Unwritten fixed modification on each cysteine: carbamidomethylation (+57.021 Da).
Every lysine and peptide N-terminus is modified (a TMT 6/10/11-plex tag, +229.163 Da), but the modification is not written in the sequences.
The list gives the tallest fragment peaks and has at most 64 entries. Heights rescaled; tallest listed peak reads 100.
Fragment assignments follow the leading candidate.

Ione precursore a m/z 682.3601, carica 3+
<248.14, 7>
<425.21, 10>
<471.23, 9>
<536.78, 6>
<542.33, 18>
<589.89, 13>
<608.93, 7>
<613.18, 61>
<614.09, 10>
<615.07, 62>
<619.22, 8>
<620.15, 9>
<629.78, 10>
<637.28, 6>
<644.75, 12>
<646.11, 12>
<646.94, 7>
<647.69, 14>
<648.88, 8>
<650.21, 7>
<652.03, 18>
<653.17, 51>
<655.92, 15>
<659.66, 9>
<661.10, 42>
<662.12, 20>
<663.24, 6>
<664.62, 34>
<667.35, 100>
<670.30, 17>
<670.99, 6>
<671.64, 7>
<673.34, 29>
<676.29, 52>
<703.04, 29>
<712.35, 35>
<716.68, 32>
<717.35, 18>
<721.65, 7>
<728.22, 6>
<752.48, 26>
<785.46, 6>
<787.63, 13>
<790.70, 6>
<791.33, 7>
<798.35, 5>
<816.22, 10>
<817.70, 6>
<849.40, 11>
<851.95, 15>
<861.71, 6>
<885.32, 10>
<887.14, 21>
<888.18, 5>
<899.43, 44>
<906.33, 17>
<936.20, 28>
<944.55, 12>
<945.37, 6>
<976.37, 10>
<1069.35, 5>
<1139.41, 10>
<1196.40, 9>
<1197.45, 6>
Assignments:
y4: 471.23
y5: 542.33
y6: 613.18
y7: 712.35
y8: 849.40
y8++: 425.21
y9: 906.33
y10: 1069.35
y11++: 615.07
y12++: 671.64
y13++: 728.22
b5: 816.22
b6: 976.37
b7: 1139.41
b8: 1196.40
b9++: 667.35
b10++: 716.68
b11++: 752.48
b12++: 787.63
b13++: 851.95
b14++: 887.14
b15++: 936.20
b5-H2O: 798.35
b8-H2O++ or b3: 589.89
p-H2O+++: 676.29
y6 M+1: 614.09
b8 M+1: 1197.45
Top hit: SCLILCYGHVAAQAPR [very strong]
Precursor mass error: +1.7 ppm
Backbone bonds with an ion: 13 of 15
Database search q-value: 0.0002
From protein: Maestro heat-like repeat-containing protein family member 1 (Mroh1, E0CZ22)
Residues whose order the peaks leave open: S1-L3

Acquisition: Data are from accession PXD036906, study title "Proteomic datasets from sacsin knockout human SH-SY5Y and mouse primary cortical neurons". The sample was sourced from Mus musculus. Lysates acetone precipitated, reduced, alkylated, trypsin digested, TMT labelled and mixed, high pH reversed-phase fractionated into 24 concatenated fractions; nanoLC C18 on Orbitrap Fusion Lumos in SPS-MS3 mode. Proteolysis: trypsin. Spectra were acquired by CID fragmentation. Fragments were measured at unit resolution, so match them within 0.5 m/z.